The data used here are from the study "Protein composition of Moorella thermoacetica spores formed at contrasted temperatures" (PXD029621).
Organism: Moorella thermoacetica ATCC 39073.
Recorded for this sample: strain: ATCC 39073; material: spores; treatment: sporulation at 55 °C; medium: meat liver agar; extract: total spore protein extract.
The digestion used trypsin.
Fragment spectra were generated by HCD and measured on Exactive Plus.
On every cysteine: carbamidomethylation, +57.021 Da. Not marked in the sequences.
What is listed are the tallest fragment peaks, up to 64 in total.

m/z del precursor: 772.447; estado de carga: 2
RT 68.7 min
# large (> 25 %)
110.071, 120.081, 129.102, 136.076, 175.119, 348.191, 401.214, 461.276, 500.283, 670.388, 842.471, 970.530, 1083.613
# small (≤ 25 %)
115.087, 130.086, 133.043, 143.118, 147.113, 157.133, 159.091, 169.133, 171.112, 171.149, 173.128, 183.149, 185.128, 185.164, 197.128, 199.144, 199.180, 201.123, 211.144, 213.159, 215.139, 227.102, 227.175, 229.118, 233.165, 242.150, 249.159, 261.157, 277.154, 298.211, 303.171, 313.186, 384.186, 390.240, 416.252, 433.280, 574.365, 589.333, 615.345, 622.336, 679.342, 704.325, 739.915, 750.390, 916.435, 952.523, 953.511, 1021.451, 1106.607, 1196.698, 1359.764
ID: ALYLLQATGIVPER (0.99)
Modifications: none
Formula: C71H118N18O20
Share of listed intensity explained: 67%
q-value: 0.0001
Precursor neutral mass: 1542.879 Da
Fragment assignments: immonium Y 136.076; internal GI-CO 143.118; a2 157.133; internal VP-CO 169.133; internal GI 171.112; y1 175.119; b2 185.128; internal IV-CO 185.164; internal VP 197.128; internal LL-CO 199.180; internal IV 213.159; internal PE 227.102; internal LL 227.175; internal LQ 242.150; internal LY-CO 249.159; internal LY 277.154; internal LQA 313.186; b3 348.191; y3-NH3 384.186; internal LYL 390.240; y3 401.214; a4 433.280; b4 461.276; y4 500.283; b5 574.365; y6 670.388; y8 842.471; y9-H2O 952.523; y9-NH3 953.511; y9 970.530; y10 1083.613; y11 1196.698; y12 1359.764